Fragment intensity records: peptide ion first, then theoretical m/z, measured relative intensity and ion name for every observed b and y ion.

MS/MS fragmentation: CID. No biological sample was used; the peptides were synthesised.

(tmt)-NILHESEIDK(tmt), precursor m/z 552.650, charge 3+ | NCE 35
> (344.2131,30) b1
> (354.2237,370) b4++
> (376.2757,480) y1
> (410.7343,10) y5++
> (418.7450,620) b5++
> (457.2972,90) b2
> (462.2610,270) b6++
> (491.3027,620) y2
> (526.7823,1000) b7++
> (570.3813,490) b3
> (583.3243,270) b8++
> (600.3271,50) y8++
> (604.3867,430) y3
> (640.8378,350) b9++
> (656.8691,20) y9++
> (707.4402,200) b4
> (733.4293,210) y4
> (820.4614,330) y5
> (836.4828,20) b5
> (949.5040,100) y6

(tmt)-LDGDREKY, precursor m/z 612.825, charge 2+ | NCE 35
> (182.0812,20) y1
> (310.1761,60) y2
> (343.2543,40) b1
> (393.7190,70) b5++
> (439.2187,20) y3
> (458.2812,760) b2
> (515.3027,10) b3
> (522.2878,1000) b7++
> (595.3198,80) y4
> (786.4307,70) b5
> (915.4733,270) b6
> (1043.5682,90) b7

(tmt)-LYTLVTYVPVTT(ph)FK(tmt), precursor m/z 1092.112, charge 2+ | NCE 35
> (343.2543,30) b1
> (376.2757,60) y1
> (506.3176,60) b2
> (523.3442,260) y2
> (607.3653,110) b3
> (704.3582,10) y3
> (720.4493,230) b4
> (788.9331,10) y11++
> (805.4058,40) y4
> (819.5178,480) b5
> (839.4569,20) y12++
> (904.4742,210) y5
> (920.5654,270) b6
> (1001.5270,490) y6
> (1100.5955,20) y7
> (1182.6971,1000) b8
> (1263.6588,100) y8
> (1279.7500,10) b9
> (1364.7064,140) y9
> (1378.8184,80) b10
> (1463.7749,50) y10
> (1479.8661,30) b11
> (1576.8589,20) y11
> (1677.9066,20) y12
> (1840.9700,30) y13

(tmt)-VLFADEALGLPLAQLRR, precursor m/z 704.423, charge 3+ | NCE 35
> (329.2386,80) b1
> (427.2720,160) y7++
> (442.3227,90) b2
> (483.8140,30) y8++
> (512.3247,60) y9++
> (568.8668,40) y10++
> (572.3627,10) y4
> (589.3911,90) b3
> (604.3853,390) y11++
> (643.3998,20) y5
> (660.4282,220) b4
> (668.9066,1000) y12++
> (726.4201,30) y13++
> (756.4839,10) y6
> (761.9387,70) y14++
> (775.4551,430) b5
> (835.4728,150) y15++
> (853.5366,170) y7
> (892.0149,370) y16++
> (904.4977,180) b6
> (969.0747,190) b16++
> (975.5349,200) b7
> (1023.6422,30) y9
> (1088.6189,40) b8
> (1145.6404,150) b9
> (1258.7245,60) b10

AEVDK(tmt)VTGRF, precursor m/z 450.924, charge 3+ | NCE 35
> (166.0863,80) y1
> (201.0870,150) b2
> (240.6319,10) y4++
> (300.1554,50) b3
> (322.1874,80) y2
> (379.2088,160) y3
> (386.7238,710) b5++
> (415.1823,70) b4
> (436.2580,1000) b6++
> (468.7950,110) y6++
> (480.2565,490) y4
> (486.7818,150) b7++
> (526.3085,300) y7++
> (575.8427,900) y8++
> (579.3250,250) y5
> (593.3431,140) b9++
> (640.3640,20) y9++
> (772.4402,20) b5

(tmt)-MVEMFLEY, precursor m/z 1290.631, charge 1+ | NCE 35
> (460.2791,50) b2
> (589.3217,220) b3
> (720.3622,280) b4
> (867.4306,530) b5
> (980.5146,540) b6
> (1109.5573,1000) b7

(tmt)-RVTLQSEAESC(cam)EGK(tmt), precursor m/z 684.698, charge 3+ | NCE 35
> (361.6889,75) y4++
> (376.2757,375) y1
> (386.2713,50) b1
> (405.2049,50) y5++
> (414.2687,175) b5++
> (433.2972,850) y2
> (457.7847,150) b6++
> (485.3397,50) b2
> (505.2447,50) y7++
> (522.3060,825) b7++
> (557.8245,750) b8++
> (562.3398,700) y3
> (569.7661,75) y8++
> (586.3874,50) b3
> (613.2820,175) y9++
> (622.3458,950) b9++
> (665.8618,500) b10++
> (699.4715,75) b4
> (722.3704,550) y4
> (733.8533,25) y11++
> (745.8772,425) b11++
> (809.4025,800) y5
> (810.3984,1000) b12++
> (827.5300,125) b5
> (833.9114,25) y13++
> (838.9092,175) b13++
> (914.5621,75) b6
> (938.4451,425) y6
> (1009.4822,225) y7
> (1043.6046,150) b7
> (1114.6418,100) b8
> (1138.5248,25) y8
> (1225.5568,25) y9
> (1243.6843,125) b9
> (1330.7164,50) b10